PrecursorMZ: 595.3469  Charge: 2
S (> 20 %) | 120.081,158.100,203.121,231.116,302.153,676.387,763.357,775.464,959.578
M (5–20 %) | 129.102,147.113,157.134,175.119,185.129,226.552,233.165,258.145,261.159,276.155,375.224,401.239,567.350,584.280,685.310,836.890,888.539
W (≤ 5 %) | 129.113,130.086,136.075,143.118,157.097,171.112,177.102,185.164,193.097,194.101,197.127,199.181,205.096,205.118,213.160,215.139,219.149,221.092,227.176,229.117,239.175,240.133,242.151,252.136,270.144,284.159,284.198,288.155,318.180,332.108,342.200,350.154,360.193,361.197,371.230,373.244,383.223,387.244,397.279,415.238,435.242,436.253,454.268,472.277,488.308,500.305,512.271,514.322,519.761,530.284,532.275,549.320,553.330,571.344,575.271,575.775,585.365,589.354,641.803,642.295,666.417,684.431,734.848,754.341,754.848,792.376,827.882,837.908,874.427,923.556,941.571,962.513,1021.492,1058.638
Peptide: MVAIVSTLVEK
ID confidence: near certain
Error: +0.4 ppm; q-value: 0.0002; Protein: S-layer protein (Ferpe_0956, H9UC23); Residues: 721-731; Precursor neutral mass: 1188.679 Da; Stretches of unproven order: none
What each peak is: 129.102 [y1-H2O]; 130.086 [y1-NH3]; 143.118 [internal-VA-CO]; 147.113 [y1]; 157.134 [internal-AI-CO]; 171.112 [internal-VA]; 185.129 [internal-AI]; 185.164 [internal-IV-CO]; 197.127 [internal-TL-H2O]; 203.121 [a2]; 213.160 [internal-IV]; 215.139 [internal-TL]; 229.117 [internal-VE]; 231.116 [b2]; 258.145 [y2-H2O]; 270.144 [internal-VST-H2O]; 276.155 [y2]; 284.198 [internal-VAI]; 288.155 [internal-VST]; 302.153 [b3]; 342.200 [internal-LVE]; 371.230 [internal-AIVS]; 375.224 [y3]; 387.244 [a4]; 401.239 [internal-IVST]; 415.238 [b4]; 488.308 [y4]; 571.344 [y5-H2O]; 589.354 [y5]; 676.387 [y6]; 888.539 [y8]; 941.571 [y9-H2O]; 959.578 [y9]; 1058.638 [y10]

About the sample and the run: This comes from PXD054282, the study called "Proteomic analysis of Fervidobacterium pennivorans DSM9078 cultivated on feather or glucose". Organism(s): Fervidobacterium pennivorans DSM 9078. The digesting enzyme was trypsin. Source instrument: Orbitrap Exploris 480.